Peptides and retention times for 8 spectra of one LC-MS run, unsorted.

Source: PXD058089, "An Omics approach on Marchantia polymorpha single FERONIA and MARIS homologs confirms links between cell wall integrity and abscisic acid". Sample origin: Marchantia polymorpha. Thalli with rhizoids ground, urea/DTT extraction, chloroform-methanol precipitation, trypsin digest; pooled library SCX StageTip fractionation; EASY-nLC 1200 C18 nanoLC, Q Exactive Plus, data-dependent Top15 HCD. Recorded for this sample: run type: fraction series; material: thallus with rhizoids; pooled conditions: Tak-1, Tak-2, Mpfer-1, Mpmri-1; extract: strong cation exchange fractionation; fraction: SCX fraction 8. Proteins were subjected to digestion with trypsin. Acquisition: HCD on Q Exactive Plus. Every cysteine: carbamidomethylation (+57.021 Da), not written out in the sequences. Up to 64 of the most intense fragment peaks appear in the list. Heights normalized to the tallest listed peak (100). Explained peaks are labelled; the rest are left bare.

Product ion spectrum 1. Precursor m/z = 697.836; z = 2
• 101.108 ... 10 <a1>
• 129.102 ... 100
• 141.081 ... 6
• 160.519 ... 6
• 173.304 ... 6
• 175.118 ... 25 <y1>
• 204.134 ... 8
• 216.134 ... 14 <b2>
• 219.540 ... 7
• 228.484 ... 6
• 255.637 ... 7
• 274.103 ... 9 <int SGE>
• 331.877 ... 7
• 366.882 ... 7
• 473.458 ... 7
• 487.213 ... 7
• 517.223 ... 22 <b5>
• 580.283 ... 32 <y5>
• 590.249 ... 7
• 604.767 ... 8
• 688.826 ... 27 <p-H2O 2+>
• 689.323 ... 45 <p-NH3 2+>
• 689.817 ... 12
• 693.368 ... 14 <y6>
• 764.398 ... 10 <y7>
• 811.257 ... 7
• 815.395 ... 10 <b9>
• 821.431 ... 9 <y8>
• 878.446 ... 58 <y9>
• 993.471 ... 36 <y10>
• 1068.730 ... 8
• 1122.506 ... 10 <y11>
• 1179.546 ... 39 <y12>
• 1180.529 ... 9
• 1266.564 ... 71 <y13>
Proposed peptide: KSGEDGGAIGNFSR
Conf.: 99%
Elution time: 33.9 minutes

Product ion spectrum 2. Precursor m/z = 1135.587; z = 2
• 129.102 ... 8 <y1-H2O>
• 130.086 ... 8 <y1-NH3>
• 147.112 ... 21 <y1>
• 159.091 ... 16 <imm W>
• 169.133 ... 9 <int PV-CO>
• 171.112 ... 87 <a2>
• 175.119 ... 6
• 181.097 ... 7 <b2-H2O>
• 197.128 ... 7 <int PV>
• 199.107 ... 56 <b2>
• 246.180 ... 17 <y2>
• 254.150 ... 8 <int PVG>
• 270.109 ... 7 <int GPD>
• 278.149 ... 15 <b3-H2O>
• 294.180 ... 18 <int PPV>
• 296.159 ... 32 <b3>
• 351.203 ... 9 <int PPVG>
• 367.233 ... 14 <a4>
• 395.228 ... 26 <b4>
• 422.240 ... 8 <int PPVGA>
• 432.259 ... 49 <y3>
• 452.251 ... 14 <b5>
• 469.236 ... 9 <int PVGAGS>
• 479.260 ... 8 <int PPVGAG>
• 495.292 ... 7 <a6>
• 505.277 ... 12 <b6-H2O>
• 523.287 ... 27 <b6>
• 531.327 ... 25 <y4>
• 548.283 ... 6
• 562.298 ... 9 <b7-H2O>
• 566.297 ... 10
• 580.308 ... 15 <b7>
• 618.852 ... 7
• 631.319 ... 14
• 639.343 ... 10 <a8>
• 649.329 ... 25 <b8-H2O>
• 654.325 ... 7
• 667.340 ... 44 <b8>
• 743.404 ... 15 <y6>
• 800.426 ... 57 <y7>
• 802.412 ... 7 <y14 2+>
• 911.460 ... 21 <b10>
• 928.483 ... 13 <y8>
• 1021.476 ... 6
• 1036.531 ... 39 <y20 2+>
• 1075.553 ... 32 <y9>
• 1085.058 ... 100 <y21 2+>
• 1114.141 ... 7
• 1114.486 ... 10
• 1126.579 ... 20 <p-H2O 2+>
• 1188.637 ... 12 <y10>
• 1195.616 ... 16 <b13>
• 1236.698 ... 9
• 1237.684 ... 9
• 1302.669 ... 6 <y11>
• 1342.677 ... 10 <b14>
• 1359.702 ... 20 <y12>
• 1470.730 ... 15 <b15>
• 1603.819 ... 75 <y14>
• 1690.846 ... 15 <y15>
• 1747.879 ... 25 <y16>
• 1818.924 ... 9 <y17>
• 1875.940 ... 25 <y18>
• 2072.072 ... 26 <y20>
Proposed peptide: TPPVGAGSPFGNIFQGPDVWVK
Conf.: 99%
Elution time: 94.6 minutes

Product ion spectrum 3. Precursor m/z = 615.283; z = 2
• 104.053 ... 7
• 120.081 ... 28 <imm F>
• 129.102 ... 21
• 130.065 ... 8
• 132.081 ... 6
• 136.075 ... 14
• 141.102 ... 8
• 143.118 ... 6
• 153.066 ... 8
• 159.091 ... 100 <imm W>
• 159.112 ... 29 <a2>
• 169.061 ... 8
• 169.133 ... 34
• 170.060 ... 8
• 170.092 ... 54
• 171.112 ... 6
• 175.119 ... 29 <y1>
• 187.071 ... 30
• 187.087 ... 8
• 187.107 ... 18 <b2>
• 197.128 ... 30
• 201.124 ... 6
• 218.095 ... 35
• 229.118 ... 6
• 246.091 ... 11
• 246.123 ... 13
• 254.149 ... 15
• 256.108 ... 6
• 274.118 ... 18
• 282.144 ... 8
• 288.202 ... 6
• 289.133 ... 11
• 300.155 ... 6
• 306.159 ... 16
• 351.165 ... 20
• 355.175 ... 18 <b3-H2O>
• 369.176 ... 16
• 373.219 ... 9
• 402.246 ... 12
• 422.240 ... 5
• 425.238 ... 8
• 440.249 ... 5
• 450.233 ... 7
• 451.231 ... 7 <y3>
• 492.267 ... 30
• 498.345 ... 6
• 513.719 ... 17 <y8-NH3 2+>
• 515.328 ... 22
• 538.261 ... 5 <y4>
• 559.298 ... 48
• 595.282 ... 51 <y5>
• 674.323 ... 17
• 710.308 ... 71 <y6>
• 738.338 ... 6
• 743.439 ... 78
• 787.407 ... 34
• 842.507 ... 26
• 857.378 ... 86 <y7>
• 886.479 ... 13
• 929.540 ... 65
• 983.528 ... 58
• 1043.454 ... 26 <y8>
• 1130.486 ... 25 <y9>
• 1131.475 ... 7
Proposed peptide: VSWFDGSFER
Conf.: 99%
Probably co-isolated: EGISVEVINLR (2+), giving 187.07: b2, 288.20: y2, 300.16: b3, 402.25: y3, 515.33: y4, 743.44: y6, 842.51: y7, 929.54: y8
Elution time: 80.0 minutes

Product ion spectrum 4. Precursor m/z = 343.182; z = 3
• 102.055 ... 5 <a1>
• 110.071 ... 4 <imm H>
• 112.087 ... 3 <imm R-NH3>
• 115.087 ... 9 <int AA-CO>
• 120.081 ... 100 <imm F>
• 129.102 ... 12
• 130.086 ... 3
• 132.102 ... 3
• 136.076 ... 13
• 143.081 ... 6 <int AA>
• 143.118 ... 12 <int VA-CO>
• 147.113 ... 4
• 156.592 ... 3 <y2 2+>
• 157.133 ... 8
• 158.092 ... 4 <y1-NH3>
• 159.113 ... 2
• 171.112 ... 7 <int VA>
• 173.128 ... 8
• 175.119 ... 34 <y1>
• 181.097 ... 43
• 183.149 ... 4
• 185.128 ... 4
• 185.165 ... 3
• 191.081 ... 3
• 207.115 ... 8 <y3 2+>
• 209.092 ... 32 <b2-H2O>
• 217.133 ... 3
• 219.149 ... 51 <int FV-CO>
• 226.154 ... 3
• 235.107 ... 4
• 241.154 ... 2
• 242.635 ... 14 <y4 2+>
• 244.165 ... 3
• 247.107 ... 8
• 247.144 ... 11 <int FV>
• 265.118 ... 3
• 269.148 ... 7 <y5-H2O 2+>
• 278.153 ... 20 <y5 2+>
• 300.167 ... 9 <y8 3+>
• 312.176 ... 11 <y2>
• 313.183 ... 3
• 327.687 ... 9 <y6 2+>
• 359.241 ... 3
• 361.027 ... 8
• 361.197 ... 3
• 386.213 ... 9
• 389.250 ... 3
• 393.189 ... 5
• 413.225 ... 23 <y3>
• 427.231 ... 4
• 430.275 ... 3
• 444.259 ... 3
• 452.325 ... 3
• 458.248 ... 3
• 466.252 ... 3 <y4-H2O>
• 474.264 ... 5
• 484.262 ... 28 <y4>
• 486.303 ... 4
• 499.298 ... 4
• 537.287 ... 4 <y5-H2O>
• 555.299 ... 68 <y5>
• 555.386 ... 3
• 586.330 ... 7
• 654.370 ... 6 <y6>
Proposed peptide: EPFVAATHR
Conf.: 99%
Elution time: 28.1 minutes

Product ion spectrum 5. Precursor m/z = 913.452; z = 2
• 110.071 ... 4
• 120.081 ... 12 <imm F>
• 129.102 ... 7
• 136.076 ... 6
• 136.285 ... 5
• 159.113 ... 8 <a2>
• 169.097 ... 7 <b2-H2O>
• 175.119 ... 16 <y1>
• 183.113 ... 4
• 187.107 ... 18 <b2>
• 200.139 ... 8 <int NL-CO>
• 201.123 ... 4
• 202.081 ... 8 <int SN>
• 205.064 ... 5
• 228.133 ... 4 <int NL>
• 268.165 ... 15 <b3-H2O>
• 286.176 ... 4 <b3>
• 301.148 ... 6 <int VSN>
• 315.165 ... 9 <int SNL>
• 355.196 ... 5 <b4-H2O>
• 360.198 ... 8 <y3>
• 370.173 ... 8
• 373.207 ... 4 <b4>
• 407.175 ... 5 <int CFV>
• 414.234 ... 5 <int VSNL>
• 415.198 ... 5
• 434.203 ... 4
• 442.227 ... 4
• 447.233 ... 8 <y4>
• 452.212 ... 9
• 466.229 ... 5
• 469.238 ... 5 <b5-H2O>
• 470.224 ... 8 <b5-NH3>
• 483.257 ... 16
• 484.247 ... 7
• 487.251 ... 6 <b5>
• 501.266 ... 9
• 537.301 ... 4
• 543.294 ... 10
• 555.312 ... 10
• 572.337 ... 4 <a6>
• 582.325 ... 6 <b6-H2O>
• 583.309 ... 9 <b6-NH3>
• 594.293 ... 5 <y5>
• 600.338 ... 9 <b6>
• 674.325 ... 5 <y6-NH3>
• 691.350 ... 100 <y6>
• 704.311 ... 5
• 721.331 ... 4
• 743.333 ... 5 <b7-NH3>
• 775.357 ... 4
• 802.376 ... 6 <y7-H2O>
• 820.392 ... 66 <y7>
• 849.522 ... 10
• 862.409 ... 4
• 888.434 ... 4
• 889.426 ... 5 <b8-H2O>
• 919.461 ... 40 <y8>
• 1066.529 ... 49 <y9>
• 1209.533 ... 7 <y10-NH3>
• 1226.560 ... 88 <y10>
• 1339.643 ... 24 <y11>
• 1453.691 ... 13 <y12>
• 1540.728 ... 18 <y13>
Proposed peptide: VSVSNLCFVEPFSGQR
Conf.: 99%
Elution time: 84.8 minutes

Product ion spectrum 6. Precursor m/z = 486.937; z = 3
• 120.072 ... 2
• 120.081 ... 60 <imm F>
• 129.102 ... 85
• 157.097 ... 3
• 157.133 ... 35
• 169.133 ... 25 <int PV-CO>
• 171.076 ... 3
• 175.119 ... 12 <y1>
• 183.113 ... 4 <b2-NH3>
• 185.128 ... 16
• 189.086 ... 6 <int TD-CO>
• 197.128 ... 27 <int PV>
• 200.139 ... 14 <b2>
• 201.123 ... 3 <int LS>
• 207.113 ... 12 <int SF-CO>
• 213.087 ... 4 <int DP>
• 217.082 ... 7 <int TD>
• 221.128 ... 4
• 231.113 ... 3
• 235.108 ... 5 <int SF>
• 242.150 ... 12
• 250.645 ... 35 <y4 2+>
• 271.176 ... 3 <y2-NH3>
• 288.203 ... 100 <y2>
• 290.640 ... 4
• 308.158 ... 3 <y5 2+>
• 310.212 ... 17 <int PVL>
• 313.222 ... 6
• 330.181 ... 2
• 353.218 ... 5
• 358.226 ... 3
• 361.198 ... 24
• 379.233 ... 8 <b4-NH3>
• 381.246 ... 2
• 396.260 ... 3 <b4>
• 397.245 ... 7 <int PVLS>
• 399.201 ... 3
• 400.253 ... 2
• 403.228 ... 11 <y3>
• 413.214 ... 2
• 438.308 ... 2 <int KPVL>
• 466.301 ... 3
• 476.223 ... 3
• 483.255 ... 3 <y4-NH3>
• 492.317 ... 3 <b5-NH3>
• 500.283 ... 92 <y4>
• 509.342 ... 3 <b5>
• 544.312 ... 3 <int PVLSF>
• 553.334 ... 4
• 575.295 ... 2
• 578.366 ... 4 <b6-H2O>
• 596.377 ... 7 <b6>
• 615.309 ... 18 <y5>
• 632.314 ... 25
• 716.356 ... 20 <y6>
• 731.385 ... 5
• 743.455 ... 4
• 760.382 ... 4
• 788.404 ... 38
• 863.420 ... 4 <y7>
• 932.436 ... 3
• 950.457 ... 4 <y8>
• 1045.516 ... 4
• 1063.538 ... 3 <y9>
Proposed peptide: AKPVLSFTDPDIR
Conf.: 98%
Probably co-isolated: ALGVGVDWR (2+), giving 185.13: b2, 242.15: b3, 361.20: y2, 476.22: y3, 575.30: y4, 632.31: y5, 731.39: y6, 788.40: y7
Elution time: 69.8 minutes

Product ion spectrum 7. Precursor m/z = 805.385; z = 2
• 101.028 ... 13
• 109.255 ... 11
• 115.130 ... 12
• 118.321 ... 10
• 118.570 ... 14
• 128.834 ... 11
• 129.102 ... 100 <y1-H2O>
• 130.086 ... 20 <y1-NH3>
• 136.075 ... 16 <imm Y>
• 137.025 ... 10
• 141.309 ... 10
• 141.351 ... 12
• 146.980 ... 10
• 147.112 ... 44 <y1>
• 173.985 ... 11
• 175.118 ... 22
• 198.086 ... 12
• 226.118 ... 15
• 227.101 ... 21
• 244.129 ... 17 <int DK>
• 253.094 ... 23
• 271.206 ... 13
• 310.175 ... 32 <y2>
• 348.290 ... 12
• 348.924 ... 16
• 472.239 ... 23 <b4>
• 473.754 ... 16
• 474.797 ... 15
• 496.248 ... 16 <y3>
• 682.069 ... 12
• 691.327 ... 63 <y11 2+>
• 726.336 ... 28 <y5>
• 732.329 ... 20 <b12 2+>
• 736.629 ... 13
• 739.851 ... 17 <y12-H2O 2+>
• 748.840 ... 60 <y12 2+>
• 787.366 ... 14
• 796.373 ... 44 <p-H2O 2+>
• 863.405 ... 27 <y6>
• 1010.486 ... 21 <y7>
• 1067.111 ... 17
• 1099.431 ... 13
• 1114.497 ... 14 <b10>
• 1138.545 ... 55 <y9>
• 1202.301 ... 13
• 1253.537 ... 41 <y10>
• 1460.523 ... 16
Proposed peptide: IDKDGAFHTEWYK
Conf.: 99%
Elution time: 54.5 minutes

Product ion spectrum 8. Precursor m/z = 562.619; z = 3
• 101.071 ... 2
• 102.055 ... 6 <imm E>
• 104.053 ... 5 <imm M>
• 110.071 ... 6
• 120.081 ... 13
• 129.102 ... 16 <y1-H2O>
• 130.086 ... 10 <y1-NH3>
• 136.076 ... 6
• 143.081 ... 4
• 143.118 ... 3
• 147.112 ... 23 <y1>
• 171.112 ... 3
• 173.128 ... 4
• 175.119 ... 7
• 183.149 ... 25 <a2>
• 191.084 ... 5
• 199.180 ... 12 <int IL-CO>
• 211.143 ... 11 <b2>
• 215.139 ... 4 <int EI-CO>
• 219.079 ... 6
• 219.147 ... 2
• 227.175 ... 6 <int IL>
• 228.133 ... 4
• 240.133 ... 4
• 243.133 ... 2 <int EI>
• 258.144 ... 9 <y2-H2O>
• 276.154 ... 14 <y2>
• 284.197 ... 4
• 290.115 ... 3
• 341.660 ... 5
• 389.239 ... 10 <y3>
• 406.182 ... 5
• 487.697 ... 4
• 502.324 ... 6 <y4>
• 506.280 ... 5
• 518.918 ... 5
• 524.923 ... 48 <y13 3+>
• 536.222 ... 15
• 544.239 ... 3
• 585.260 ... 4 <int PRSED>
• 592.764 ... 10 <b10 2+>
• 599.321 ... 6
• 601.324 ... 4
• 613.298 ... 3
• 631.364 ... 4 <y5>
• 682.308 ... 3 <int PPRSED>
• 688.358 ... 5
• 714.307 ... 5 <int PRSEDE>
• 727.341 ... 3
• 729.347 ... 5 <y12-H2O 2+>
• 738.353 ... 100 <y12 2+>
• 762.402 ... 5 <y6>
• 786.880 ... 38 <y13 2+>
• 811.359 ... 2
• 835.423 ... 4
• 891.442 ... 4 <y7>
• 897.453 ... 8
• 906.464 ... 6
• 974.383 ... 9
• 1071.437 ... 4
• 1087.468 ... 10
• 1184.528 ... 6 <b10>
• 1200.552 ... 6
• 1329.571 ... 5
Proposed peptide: LPPRSEDEMEILEK
Conf.: 99%
Elution time: 63.4 minutes